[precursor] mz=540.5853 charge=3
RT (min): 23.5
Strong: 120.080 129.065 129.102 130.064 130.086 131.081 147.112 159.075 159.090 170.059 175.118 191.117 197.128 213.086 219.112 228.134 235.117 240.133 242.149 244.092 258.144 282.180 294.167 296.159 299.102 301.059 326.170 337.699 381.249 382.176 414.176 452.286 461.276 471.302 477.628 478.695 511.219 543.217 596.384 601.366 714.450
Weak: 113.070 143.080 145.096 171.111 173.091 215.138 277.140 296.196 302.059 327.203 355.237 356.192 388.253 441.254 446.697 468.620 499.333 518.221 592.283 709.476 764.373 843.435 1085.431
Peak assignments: 147.112 (y1); 294.167 (b2); 414.176 (b7²⁺); 478.695 (b8²⁺); 1085.431 (b9); 543.217 (b9²⁺); 129.102 (y1-H2O); 130.086 (y1-NH3); 258.144 (y2-NH3); 277.140 (b2-NH3); 120.080 (F immonium)
Top candidate: HRPSM[Oxidation]SDEELFQK, 90%
PTMs: oxidation on M5 | Backbone bonds with an ion: 5 of 12 | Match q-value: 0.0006 | Protein match: Putative Deoxyhypusine synthase (NITMOv2_4302, A0A0K2GII3) | Observed mass: 1618.734 Da

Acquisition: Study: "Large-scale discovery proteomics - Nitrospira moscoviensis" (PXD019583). Source organism: Nitrospira moscoviensis. Sample conditions: run type: fraction series; strain: M-1; genome: NZ_CP011801.1; material: cells; medium: NOB mineral salts medium with nitrite; setting: membrane bioreactor, steady state; extract: soluble protein fraction, high pH reversed-phase fractionated; fraction: high pH fraction 3. The proteins underwent trypsin digestion. Analysis was carried out on Q Exactive.